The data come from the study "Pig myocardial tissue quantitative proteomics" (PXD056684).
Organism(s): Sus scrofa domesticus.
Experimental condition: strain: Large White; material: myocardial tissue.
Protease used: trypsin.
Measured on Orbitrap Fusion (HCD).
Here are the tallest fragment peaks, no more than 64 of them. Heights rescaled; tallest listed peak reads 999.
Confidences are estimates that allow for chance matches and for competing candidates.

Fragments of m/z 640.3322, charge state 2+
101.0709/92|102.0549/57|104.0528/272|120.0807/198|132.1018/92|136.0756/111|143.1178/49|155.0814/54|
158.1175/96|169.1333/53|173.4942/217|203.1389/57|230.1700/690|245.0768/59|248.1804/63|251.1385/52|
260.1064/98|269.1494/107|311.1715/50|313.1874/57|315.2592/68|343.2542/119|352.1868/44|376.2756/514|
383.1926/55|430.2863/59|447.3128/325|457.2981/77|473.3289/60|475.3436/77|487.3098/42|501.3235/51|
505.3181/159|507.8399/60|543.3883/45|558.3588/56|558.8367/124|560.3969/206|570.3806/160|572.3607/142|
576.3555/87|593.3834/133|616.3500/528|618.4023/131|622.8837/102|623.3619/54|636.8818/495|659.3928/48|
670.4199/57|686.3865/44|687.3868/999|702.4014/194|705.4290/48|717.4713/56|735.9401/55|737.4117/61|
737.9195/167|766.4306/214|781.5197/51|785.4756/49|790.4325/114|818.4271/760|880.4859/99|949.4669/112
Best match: [TMT6plex]-ISADAMMQAL
ID confidence: secure
Alternatives: none found
Precursor mass error: -1.3 ppm
Intensity explained: 43%
Bonds covered: 9 of 9
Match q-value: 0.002
Peptide ends: one end was not made by the enzyme
Order taken from the database: none
Assigned peaks:
| m/z | ion |
|---|---|
| 132.1018 | y1 |
| 203.1389 | y2 |
| 343.2542 | b1 |
| 430.2863 | b2 |
| 501.3235 | b3 |
| 616.3500 | b4 |
| 687.3868 | b5 |
| 818.4271 | b6 |
| 949.4669 | b7 |
| 313.1874 | y3-H2O |
| 315.2592 | a1 |
| 473.3289 | a3 |
| 659.3928 | a5 |
| 790.4325 | a6 |
| 101.0709 | imm(Q) |
| 104.0528 | imm(M) |
| 230.1700 | cleaved tag |